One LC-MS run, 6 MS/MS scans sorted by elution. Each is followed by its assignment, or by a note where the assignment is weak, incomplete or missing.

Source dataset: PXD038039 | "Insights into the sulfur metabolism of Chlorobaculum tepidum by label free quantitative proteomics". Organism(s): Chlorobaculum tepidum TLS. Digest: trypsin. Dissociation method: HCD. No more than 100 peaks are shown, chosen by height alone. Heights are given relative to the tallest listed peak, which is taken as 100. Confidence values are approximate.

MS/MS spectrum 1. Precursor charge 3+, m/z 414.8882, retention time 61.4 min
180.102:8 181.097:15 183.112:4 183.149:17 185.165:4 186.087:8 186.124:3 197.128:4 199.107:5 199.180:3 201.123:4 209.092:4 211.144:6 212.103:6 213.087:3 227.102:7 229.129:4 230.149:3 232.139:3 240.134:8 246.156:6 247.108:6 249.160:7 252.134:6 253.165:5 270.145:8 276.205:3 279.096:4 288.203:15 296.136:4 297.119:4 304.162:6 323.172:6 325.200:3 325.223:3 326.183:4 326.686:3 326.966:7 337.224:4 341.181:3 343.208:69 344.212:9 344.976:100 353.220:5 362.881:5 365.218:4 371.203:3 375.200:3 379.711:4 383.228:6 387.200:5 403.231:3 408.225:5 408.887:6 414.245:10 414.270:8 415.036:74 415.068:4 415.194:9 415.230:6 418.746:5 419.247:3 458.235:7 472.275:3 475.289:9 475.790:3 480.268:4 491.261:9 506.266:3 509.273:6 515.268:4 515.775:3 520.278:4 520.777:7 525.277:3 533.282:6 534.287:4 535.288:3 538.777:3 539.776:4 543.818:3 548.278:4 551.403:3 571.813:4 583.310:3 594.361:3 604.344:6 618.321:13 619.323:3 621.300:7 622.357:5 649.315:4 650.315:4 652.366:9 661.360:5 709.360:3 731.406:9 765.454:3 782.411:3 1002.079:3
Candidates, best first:
- [-18.0106]-EKPATLYDPAR, probability 55%
- something else, probability 45%
Labelled peaks: 246.156 [y2], 343.208 [y3], 458.235 [y4], 621.300 [y5], 240.134 [b2], 408.225 [b4], 509.273 [b5], 622.357 [b6], 229.129 [y2-NH3], 325.200 [y3-H2O], 326.183 [y3-NH3], 491.261 [b5-H2O], 604.344 [b6-H2O], 594.361 [a6], 408.887 [p-H2O^3+], 252.134 [internal-PAT-H2O], 270.145 [internal-PAT], 383.228 [internal-PATL], 344.212 [y3 M+1]

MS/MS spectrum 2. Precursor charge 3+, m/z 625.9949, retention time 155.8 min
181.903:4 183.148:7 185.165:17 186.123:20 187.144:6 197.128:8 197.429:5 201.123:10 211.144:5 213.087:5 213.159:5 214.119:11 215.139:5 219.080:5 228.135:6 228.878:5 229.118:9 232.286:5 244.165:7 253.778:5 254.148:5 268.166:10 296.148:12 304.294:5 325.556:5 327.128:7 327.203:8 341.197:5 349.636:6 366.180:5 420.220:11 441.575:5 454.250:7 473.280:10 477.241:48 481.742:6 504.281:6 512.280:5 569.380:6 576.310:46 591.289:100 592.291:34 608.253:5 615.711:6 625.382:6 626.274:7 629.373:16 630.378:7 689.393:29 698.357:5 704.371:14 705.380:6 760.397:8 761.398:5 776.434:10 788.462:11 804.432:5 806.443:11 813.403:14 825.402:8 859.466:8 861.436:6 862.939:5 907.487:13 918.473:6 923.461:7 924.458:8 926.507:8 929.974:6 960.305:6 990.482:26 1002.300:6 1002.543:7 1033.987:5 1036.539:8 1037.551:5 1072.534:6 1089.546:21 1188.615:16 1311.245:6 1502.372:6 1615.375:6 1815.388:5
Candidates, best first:
- GPLEVTIGTGM[+15.9949]VIPGFDR isolated at M+1, probability 60%
- something else, probability 40%
Labelled peaks: 591.289 [y5], 296.148 [y5^2+], 704.371 [y6], 268.166 [b3], 1072.534 [b11], 907.487 [b10-H2O], 592.291 [y5 M+1], 705.380 [y6 M+1]

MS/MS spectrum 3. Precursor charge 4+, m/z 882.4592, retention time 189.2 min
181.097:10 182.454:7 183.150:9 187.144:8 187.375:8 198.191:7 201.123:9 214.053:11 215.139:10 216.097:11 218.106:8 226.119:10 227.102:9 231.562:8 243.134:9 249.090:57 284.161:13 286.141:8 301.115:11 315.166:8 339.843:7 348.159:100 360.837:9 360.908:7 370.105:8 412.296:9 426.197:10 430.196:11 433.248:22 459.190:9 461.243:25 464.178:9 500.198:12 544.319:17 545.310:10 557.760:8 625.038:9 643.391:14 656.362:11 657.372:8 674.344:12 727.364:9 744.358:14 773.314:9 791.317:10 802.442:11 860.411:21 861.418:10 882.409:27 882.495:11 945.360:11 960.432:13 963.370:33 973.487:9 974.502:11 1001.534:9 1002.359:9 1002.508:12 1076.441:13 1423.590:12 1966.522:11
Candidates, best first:
- SGAVDIIVIDSVAALVPQAELEGEM[+15.9949]GDSVVGLQAR isolated at M+2, probability 55%
- something else, probability 45%
Labelled peaks: 544.319 [y5], 643.391 [y6], 1001.534 [y10], 216.097 [b3], 315.166 [b4], 430.196 [b5], 656.362 [b7]

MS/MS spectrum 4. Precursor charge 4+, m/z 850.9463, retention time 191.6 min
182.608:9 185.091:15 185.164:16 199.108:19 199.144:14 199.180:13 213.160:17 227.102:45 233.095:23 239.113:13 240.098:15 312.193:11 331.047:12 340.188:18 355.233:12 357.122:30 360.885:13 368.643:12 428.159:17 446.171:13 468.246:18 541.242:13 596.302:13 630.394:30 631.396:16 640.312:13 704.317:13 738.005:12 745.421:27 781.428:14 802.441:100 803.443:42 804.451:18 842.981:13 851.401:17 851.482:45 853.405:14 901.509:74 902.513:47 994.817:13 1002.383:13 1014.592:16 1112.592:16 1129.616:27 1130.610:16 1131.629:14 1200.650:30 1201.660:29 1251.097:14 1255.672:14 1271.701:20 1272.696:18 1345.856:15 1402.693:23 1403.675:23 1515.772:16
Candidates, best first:
- EMNAIILAHYYTLPEIQQAADIVGDSLALAR isolated at M+1, probability 90%
Intensity explained: 70% | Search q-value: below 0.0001 | Protein match: Quinolinate synthase (nadA, Q8KEW2)
Labelled peaks: 630.394 [y6], 745.421 [y7], 802.441 [y8], 901.509 [y9], 1014.592 [y10], 1129.616 [y11], 1200.650 [y12], 1271.701 [y13], 446.171 [b4], 1112.592 [y11-NH3], 357.122 [b3-H2O], 428.159 [b4-H2O], 541.242 [b5-H2O], 1402.693 [b12-H2O], 1403.675 [b12-NH3], 1515.772 [b13-H2O], 233.095 [a2], 185.164 [internal-IV-CO], 199.108 [internal-PE-CO], 213.160 [internal-IV], 227.102 [internal-PE], 312.193 [internal-TLP], 340.188 [internal-LPE], 468.246 [internal-PEIQ], 596.302 [internal-PEIQQ], 631.396 [y6 M+1], 803.443 [y8 M+1], 804.451 [y8 M+2], 902.513 [y9 M+1], 1130.610 [y11 M+1], 1201.660 [y12 M+1], 1272.696 [y13 M+1]

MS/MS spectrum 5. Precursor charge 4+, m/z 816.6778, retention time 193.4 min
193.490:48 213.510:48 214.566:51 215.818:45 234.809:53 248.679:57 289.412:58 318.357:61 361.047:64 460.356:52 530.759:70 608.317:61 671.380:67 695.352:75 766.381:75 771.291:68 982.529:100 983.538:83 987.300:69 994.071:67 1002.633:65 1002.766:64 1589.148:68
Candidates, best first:
- ALEAVRNDLPQTPEVVEILDFFASGVYNR isolated at M+1, probability 60%
- something else, probability 40%
Labelled peaks: 608.317 [y5], 695.352 [y6], 766.381 [y7], 530.759 [y9^2+], 982.529 [b9], 983.538 [b9 M+1]

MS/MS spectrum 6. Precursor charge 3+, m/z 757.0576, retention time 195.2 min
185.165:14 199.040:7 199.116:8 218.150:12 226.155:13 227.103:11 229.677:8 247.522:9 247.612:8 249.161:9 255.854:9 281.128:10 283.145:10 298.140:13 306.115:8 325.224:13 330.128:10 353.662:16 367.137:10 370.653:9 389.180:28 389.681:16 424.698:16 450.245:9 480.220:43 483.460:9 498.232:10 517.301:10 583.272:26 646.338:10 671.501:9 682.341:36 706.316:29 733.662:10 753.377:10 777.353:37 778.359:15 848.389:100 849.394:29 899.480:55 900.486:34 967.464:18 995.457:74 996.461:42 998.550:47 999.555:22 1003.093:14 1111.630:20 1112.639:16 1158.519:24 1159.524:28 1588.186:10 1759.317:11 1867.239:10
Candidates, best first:
- HDNLPEAAFYLVGT[-18.0106]IEEAVAK, probability 85%
- something else, probability 15%
Error: +3.7 ppm | Intensity explained: 74% | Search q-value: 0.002 | Protein match: ATP synthase subunit beta 2 (atpD2, Q8KAC9)
Labelled peaks: 218.150 [y2], 517.301 [y5], 646.338 [y6], 899.480 [y9], 450.245 [y9^2+], 998.550 [y10], 1111.630 [y11], 367.137 [b3], 480.220 [b4], 706.316 [b6], 353.662 [b6^2+], 777.353 [b7], 389.180 [b7^2+], 848.389 [b8], 424.698 [b8^2+], 995.457 [b9], 498.232 [b9^2+], 1158.519 [b10], 967.464 [a9], 227.103 [internal-PE], 298.140 [internal-PEA], 330.128 [internal-EEA], 389.681 [b7^2+ M+1], 778.359 [b7 M+1], 849.394 [b8 M+1], 900.486 [y9 M+1], 996.461 [b9 M+1], 999.555 [y10 M+1], 1112.639 [y11 M+1], 1159.524 [b10 M+1]